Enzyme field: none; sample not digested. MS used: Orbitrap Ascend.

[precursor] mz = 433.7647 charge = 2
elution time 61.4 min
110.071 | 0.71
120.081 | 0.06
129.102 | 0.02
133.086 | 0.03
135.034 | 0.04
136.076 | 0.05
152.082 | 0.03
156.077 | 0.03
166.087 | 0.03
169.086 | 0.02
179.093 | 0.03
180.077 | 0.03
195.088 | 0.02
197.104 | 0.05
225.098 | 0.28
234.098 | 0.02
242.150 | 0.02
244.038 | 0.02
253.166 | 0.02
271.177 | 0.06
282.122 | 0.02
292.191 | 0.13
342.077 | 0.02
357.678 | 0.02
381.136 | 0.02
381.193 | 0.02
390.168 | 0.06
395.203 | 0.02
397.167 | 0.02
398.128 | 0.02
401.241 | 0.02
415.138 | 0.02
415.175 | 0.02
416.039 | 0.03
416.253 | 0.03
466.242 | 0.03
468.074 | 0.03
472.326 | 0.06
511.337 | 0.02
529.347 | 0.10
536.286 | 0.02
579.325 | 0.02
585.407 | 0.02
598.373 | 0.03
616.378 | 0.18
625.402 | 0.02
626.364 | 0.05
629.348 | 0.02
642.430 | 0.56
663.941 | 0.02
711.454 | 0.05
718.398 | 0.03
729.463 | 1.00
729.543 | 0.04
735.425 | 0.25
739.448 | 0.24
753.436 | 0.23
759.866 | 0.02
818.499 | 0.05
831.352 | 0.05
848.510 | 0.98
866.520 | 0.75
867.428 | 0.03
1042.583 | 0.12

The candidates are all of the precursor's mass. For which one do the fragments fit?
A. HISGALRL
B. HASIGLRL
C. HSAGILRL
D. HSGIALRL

It's D: HSGIALRL.

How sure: very high, 99%
Explained peaks: y4 = 472.326 | y5 = 585.407 | y6 = 642.430 | y7 = 729.463 | b2 = 225.098 | b3 = 282.122 | b4 = 395.203 | b5 = 466.242 | b6 = 579.325 | b7 = 735.425 | y2-NH3 = 271.177 | y6-NH3 = 625.402 | y7-H2O = 711.454 | b7-NH3 = 718.398 | a2 = 197.104 | prec = 866.520 | int. GIA = 242.150 | imm H = 110.071